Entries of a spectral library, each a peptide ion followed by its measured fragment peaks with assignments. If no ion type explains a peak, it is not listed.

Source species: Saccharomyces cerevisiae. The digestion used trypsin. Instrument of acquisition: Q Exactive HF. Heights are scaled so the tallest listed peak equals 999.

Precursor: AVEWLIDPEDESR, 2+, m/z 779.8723
ion at 143.118, 259 "a(2)"
ion at 158.092, 54 "y(1)-NH3"
ion at 159.091, 188 "imm(W)"
ion at 171.113, 250 "b(2)"
ion at 175.119, 492 "y(1)"
ion at 199.181, 52 "int LI-CO"
ion at 201.123, 218 "int VE-CO"
ion at 227.175, 39 "int LI"
ion at 229.118, 127 "int VE"
ion at 262.151, 102 "y(2)"
ion at 288.134, 71 "int EW-CO"
ion at 298.118, 61 "int EW-H2O"
ion at 300.155, 125 "b(3)"
ion at 316.129, 93 "int EW"
ion at 342.128, 21 "int DPE"
ion at 391.193, 169 "y(3)"
ion at 429.213, 23 "int EWL"
ion at 458.240, 25 "a(4)"
ion at 471.173, 25 "int PEDE"
ion at 486.234, 24 "b(4)"
ion at 506.223, 75 "y(4)"
ion at 714.304, 26 "y(6)-H2O"
ion at 732.315, 999 "y(6)"
ion at 847.342, 74 "y(7)"
ion at 960.423, 88 "y(8)"
ion at 1073.507, 63 "y(9)"
Match probability: 99%

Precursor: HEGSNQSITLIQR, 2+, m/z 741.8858
ion at 110.072, 999 "imm(H)"
ion at 175.119, 531 "y(1)"
ion at 201.123, 37 "int SI"
ion at 239.113, 393 "a(2)"
ion at 242.149, 41 "int IQ"
ion at 249.098, 241 "b(2)-H2O"
ion at 267.108, 589 "b(2)"
ion at 286.152, 100 "y(2)-NH3"
ion at 306.119, 140 "b(3)-H2O"
ion at 355.233, 52 "int LIQ"
ion at 393.151, 36 "b(4)-H2O"
ion at 525.206, 34 "b(5)"
ion at 630.393, 162 "y(5)"
ion at 722.286, 29 "b(7)-H2O"
ion at 830.508, 217 "y(7)"
ion at 936.420, 30 "b(9)-H2O"
ion at 941.543, 35 "y(8)-NH3"
ion at 958.564, 95 "y(8)"
ion at 1072.611, 58 "y(9)"
ion at 1159.643, 42 "y(10)"
ion at 1216.661, 526 "y(11)"
ion at 1327.695, 33 "y(12)-H2O"
ion at 1345.706, 200 "y(12)"
Match probability: 99%